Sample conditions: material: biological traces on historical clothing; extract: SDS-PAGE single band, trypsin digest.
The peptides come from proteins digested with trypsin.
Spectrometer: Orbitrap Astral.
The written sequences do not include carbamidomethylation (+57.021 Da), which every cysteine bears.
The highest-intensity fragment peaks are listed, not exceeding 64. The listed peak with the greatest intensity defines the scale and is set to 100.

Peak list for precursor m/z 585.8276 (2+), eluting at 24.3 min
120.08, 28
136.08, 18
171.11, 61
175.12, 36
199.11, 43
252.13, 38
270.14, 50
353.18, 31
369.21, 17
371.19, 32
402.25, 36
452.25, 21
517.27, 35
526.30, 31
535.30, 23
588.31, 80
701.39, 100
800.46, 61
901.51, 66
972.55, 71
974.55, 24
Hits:
1) TPATVLADLNR (0.99)
PTMs: none; Calculated monoisotopic mass: 1169.6404 Da; Precursor error: +0.2 ppm; Explained intensity: 92%; Bonds covered: 9 of 10; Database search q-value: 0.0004; Measured neutral mass: 1169.641 Da; Order not shown by the fragments: L9-N10
Assignments:
120.08, 28 [unassigned]
136.08, 18 [unassigned]
171.11, 61 [a2]
175.12, 36 [y1]
199.11, 43 [b2]
252.13, 38 [b3-H2O]
270.14, 50 [b3]
353.18, 31 [b4-H2O]
369.21, 17 [internal PATV]
371.19, 32 [b4]
402.25, 36 [y3]
452.25, 21 [b5-H2O]
517.27, 35 [y4]
526.30, 31 [y10-H2O++]
535.30, 23 [y10++]
588.31, 80 [y5]
701.39, 100 [y6]
800.46, 61 [y7]
901.51, 66 [y8]
972.55, 71 [y9]
974.55, 24 [unassigned]